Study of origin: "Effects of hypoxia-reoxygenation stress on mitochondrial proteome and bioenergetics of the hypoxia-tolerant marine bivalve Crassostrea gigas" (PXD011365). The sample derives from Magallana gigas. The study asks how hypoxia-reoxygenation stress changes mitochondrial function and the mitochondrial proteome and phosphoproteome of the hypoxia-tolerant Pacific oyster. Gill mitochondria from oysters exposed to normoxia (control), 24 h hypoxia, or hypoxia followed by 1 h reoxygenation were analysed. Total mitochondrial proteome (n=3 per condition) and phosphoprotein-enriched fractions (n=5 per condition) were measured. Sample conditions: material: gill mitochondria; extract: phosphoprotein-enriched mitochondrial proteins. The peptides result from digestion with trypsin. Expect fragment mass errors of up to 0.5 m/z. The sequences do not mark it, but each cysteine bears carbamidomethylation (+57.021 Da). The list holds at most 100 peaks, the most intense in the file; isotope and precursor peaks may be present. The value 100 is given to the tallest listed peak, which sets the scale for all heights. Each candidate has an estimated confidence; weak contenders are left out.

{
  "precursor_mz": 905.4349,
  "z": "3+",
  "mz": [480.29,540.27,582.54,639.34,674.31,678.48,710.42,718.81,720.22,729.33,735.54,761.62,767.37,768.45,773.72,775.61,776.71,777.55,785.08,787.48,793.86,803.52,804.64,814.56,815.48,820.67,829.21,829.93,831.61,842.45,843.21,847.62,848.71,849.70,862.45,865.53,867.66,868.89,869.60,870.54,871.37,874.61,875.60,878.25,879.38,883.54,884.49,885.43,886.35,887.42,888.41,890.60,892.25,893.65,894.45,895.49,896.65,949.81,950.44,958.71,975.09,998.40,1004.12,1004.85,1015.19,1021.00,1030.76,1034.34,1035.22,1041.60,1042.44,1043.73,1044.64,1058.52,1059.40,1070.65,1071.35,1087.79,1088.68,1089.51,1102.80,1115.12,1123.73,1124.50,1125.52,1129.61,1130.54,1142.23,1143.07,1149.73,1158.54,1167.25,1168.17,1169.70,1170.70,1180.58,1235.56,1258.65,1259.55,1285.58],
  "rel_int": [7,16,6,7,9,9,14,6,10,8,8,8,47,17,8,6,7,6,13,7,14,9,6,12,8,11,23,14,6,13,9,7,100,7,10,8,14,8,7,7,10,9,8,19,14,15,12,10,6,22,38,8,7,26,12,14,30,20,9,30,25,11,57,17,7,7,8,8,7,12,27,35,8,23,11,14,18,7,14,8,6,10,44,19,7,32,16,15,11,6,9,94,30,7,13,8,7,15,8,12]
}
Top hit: NGPISCGIDATEKLEAYQGGIYTEK
Match probability: 0.99
Calculated mass: 2713.2905 Da
Bonds covered: 15 of 24
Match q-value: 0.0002
Residues the ladder does not order: N1-G2, P3-I4, D9-A10, T11-L14, G20-I21, T23-K25
Interpreted peaks:
  540.27 y4
  710.42 y6
  767.37 y7
  768.45 y7 isotope
  829.21 b16++
  848.71 y23+++
  865.53 y15++
  895.49 y8
  958.71 y17++
  1015.19 y18++
  1043.73 y19++
  1058.52 y9
  1059.40 y9 isotope
  1123.73 y20++
  1129.61 y10
  1130.54 y10 isotope
  1167.25 y21++
  1169.70 b22++
  1258.65 y11
  1259.55 y11 isotope